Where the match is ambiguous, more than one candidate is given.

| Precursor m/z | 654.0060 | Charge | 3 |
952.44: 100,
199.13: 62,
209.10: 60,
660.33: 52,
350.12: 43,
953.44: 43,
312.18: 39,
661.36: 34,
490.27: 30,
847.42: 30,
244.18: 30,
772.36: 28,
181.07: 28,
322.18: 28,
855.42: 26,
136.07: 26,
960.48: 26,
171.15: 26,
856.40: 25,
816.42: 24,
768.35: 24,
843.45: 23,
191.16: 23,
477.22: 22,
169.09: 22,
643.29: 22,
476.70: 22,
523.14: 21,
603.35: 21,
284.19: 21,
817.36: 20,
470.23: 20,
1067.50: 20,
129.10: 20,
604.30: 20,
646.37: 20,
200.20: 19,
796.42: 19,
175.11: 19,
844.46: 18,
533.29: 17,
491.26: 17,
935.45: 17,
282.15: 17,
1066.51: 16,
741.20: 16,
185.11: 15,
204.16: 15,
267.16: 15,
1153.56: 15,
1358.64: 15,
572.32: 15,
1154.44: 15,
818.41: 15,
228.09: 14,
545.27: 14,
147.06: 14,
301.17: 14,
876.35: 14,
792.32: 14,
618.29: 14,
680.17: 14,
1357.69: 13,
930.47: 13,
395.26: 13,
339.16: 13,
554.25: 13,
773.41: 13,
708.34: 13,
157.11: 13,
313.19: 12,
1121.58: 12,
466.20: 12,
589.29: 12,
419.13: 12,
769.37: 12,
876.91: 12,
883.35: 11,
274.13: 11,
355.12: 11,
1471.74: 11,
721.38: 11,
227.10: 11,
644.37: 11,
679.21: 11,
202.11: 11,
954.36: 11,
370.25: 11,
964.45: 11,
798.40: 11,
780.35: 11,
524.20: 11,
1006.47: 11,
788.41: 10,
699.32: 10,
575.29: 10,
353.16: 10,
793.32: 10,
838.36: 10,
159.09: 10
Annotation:
m/z 175.11: y1 +R
m/z 466.20: y3 +YK
m/z 768.35: y6 +TNS
m/z 855.42: y7 +S
m/z 952.44: y8 +P
m/z 476.70: y8^2
m/z 1066.51: y9 +N
m/z 1153.56: y10 +S
m/z 1357.69: y12 +GF
m/z 679.21: y12^2
m/z 792.32: y14^2 +IL
m/z 876.35: y16^2 +PA
m/z 209.10: b2 +HA
m/z 490.27: b5 +PAI
m/z 603.35: b6 +L
m/z 660.33: b7 +G
m/z 157.11: y1-H2O
m/z 838.36: y7-NH3
m/z 935.45: y8-NH3
m/z 181.07: a2
m/z 136.07: imm Y
m/z 769.37: y6 iso1
m/z 953.44: y8 iso1
Rank 1: HAPAILGFSNPSTNSYKR
Match confidence: 99%
PTMs: none
Formula: C87H134N26O26
Error: -0.0 ppm
Precursor neutral mass: 1958.996 Da
Order not fixed by the main ion series: H1-A2, P3-A4, T13-S15, Y16-K17

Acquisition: Sample species: Trichodesmium erythraeum IMS101. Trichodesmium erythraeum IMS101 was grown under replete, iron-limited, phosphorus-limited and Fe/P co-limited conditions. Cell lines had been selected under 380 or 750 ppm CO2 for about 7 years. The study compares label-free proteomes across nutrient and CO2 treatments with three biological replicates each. For digestion, trypsin was used. Acquired on Orbitrap Fusion. Expect fragment mass errors of up to 0.5 m/z.